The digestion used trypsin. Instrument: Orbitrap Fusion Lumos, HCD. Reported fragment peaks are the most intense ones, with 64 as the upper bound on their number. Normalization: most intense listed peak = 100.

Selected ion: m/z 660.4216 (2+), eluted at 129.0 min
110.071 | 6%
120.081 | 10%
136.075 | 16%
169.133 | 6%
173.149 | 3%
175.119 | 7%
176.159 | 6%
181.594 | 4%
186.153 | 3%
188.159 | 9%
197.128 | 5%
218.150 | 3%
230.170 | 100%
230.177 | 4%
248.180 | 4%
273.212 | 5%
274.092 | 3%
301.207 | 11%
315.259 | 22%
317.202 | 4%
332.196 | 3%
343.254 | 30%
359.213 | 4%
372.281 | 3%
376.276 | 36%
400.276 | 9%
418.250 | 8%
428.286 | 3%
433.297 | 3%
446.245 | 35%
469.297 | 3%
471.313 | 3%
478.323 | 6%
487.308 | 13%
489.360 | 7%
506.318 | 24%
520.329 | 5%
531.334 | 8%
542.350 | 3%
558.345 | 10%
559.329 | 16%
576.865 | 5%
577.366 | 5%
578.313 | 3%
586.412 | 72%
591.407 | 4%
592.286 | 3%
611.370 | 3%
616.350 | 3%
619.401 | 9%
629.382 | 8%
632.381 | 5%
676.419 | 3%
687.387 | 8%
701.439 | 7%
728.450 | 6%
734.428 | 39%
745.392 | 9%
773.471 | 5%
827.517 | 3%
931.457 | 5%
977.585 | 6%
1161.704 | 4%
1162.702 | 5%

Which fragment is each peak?
ion	m/z
Y immonium	136.075
cleaved tag	230.170
a1+	315.259
b1+	343.254
y1+	376.276
a2+	478.323
y2+	489.360
b2+	506.318
y3+	586.412
a3+	591.407
b3+	619.401
y4+	701.439
b4+	734.428
y6+	977.585

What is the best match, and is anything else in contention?
* (+229.16)-IYIDPLK(+229.16) (almost certain, 99%)

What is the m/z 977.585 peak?
Peak m/z 977.585 -> y6+: the last 6 residues (YIDPLK), charge 1+.

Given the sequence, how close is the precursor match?
The calculated m/z equals 660.4206; accordingly, the error equals +1.5 ppm.

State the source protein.
Procollagen-lysine,2-oxoglutarate 5-dioxygenase 2 (PLOD2, A0A8D0VID1), residues 308 to 314; it is shared, with other genes numbering 5.

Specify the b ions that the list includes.
b1, b2, b3 and b4.